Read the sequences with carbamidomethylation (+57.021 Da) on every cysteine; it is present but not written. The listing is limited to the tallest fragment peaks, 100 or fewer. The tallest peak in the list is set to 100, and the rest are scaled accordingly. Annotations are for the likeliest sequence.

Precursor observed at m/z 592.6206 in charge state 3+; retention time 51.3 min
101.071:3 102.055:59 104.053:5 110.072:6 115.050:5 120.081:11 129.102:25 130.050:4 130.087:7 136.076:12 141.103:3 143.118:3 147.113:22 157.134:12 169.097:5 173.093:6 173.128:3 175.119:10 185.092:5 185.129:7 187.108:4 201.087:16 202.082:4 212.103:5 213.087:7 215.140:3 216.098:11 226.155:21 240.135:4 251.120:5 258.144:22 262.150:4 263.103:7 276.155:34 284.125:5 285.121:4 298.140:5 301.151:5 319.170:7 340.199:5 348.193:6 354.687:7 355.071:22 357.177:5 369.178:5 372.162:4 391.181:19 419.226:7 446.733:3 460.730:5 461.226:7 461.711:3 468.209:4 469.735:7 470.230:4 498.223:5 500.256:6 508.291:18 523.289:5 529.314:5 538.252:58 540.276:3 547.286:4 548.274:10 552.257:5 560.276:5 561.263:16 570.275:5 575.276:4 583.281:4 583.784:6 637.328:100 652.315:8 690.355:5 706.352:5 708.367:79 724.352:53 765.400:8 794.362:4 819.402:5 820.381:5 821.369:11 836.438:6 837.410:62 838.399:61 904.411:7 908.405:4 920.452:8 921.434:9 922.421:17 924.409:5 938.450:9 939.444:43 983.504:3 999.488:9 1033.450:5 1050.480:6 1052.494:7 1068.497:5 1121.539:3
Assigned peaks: 147.113 -> y(1) +K | 276.155 -> y(2) +E | 391.181 -> y(3) +D | 538.252 -> y(4) +F | 724.352 -> y(6) +SV | 838.399 -> y(7) +N | 939.444 -> y(8) +T | 470.230 -> y(8) 2+ | 1068.497 -> y(9) +E | 115.050 -> b(2) +GG | 212.103 -> b(3) +P | 340.199 -> b(4) +K | 508.291 -> b(6) +PA | 637.328 -> b(7) +E | 319.170 -> b(7) 2+ | 708.367 -> b(8) +A | 354.687 -> b(8) 2+ | 837.410 -> b(9) +E | 938.450 -> b(10) +T | 469.735 -> b(10) 2+ | 1052.494 -> b(11) +N | 570.275 -> b(12) 2+ +S | 129.102 -> y(1)-H2O | 130.087 -> y(1)-NH3 | 258.144 -> y(2)-H2O | 706.352 -> y(6)-H2O | 821.369 -> y(7)-NH3 | 922.421 -> y(8)-NH3 | 461.711 -> y(8)-NH3 2+ | 1050.480 -> y(9)-H2O | 690.355 -> b(8)-H2O | 819.402 -> b(9)-H2O | 820.381 -> b(9)-NH3 | 920.452 -> b(10)-H2O | 921.434 -> b(10)-NH3 | 460.730 -> b(10)-H2O 2+ | 461.226 -> b(10)-NH3 2+ | 1121.539 -> b(12)-H2O | 561.263 -> b(12)-H2O 2+ | 141.103 -> internal-PA-CO | 169.097 -> internal-PA | 173.093 -> internal-AE-CO | 187.108 -> internal-SV | 201.087 -> internal-AE | 202.082 -> internal-NS | 216.098 -> internal-TN | 226.155 -> internal-PK | 263.103 -> internal-FD | 298.140 -> internal-PAE | 301.151 -> internal-NSV | 369.178 -> internal-PAEA | 498.223 -> internal-PAEAE | 523.289 -> internal-PKPAE | 102.055 -> immonium E | 120.081 -> immonium F
Best hit: GGPKPAEAETNSVFDEK 0.99
Modified residues: none
Formula: C76H118N20O29
Intensity explained: 78%

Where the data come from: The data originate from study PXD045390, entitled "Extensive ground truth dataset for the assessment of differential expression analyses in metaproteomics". Enzyme used for proteolysis: trypsin. Tandem mass spectra were obtained on Orbitrap Exploris 480 by means of HCD fragmentation.